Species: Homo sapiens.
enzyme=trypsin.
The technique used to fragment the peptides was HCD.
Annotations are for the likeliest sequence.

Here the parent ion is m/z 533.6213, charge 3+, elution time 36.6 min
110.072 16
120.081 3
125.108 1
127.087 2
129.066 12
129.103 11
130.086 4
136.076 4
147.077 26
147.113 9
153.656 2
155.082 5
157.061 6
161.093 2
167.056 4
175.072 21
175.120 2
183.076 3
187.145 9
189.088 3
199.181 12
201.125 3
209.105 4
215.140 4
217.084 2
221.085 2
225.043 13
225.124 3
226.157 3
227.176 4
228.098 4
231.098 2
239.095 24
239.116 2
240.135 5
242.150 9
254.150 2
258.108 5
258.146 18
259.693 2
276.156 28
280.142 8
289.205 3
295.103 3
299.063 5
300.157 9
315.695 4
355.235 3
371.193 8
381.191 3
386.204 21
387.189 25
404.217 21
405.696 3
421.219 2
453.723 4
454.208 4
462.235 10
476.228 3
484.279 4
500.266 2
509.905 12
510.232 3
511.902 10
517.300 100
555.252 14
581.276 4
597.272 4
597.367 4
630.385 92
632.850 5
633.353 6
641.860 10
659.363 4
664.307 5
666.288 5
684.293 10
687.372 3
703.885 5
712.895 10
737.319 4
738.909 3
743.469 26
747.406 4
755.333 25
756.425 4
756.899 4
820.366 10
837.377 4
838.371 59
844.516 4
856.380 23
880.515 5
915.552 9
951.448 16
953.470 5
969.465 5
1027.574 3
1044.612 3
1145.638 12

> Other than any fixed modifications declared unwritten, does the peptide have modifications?
Yes, it is modified: deamidation on Q7.

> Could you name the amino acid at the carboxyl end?
Residue: lysine (K).

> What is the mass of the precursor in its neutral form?
The expression (m/z − 1.00728) × 3 evaluates to 1597.842 Da.

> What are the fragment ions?
y1 = 147.113 | y2 = 276.156 | y3 = 404.217 | y4 = 517.300 | y5 = 630.385 | y5^2 = 315.695 | y6 = 743.469 | y7 = 844.516 | y8 = 915.552 | y10 = 1145.638 | y11^2 = 641.860 | y13^2 = 712.895 | b2 = 175.072 | b5 = 454.208 | b6 = 555.252 | b7 = 684.293 | b8 = 755.333 | b9 = 856.380 | b10 = 969.465 | y1-H2O = 129.103 | y1-NH3 = 130.086 | y2-H2O = 258.146 | y3-H2O = 386.204 | y3-NH3 = 387.189 | y4-NH3 = 500.266 | y9-NH3 = 1027.574 | y11-H2O^2 = 632.850 | y13-H2O^2 = 703.885 | y14-H2O^2 = 747.406 | b2-H2O = 157.061 | b3-H2O = 228.098 | b7-H2O = 666.288 | b8-H2O = 737.319 | b9-H2O = 838.371 | b10-H2O = 951.448 | b10-H2O^2 = 476.228 | a2 = 147.077 | internal TL-CO = 187.145 | internal LL-CO = 199.181 | internal AH = 209.105 | internal TL = 215.140 | internal LL = 227.176 | internal TQ(deam) = 231.098 | internal HT = 239.116 | internal LQ = 242.150 | internal QE = 258.108 | internal AAH = 280.142 | internal LLQ = 355.235 | internal LQE = 371.193 | internal AAHT = 381.191 | internal LLQE = 484.279 | imm H = 110.072 | y11-H2O^2 13C = 633.353

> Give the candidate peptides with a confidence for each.
#1 SSAAHTQ(deam)ATLLLQEK - confident

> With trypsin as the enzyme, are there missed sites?
It has none.